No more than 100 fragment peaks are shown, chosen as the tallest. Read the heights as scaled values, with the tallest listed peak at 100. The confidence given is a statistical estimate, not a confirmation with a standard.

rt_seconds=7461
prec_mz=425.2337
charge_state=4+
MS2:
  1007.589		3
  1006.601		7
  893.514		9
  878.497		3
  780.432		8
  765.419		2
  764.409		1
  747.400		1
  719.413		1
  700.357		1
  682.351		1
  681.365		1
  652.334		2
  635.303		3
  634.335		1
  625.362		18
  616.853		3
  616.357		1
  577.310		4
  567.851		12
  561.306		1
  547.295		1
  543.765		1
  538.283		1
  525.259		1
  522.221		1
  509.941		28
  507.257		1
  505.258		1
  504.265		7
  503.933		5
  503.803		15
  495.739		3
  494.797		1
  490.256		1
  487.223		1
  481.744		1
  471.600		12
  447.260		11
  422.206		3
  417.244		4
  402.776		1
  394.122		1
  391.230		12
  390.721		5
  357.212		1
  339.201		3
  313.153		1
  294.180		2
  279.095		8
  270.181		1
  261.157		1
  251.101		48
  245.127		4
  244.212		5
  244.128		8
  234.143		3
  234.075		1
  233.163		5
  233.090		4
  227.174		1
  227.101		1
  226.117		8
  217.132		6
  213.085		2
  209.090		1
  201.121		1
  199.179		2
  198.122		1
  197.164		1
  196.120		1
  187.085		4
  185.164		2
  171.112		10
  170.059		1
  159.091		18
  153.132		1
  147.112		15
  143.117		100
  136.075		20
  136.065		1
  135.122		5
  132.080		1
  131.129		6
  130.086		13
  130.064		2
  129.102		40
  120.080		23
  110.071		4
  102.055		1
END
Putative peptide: GIDYDKLIVRFGSSK (firm, 99%)
Calculated monoisotopic mass: 1696.9148 Da; Protein: Tryptophan--tRNA ligase, cytoplasmic (WARS1, P23381); Observed mass: 1696.906 Da; Residues whose order the peaks leave open: G1-I2, F11-S13
Labelled peaks: {"a2": 143.117, "int DY-CO": 251.101, "y1-H2O": 129.102, "y13+++": 509.941, "immonium F": 120.080, "immonium Y": 136.075, "y11++": 625.362, "y9++": 503.803, "y1": 147.112, "y1-NH3": 130.086, "y10++": 567.851, "y12+++": 471.600, "y8++": 447.260, "b2": 171.112, "y8": 893.514, "int DY": 279.095, "y7": 780.432, "int DK": 244.128, "y9": 1006.601, "y7++": 390.721, "y11+++": 417.244, "y2": 234.143, "y11-NH3++": 616.853, "int LI-CO": 199.179, "y5": 525.259, "y11-H2O++": 616.357, "int DYD": 394.122, "int DKL": 357.212, "y6": 681.365, "y5-H2O": 507.257, "int LI": 227.174, "y9-H2O++": 494.797, "y13++": 764.409}

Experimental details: Source organism: Homo sapiens. The protease used was trypsin. Peptide fragmentation: HCD.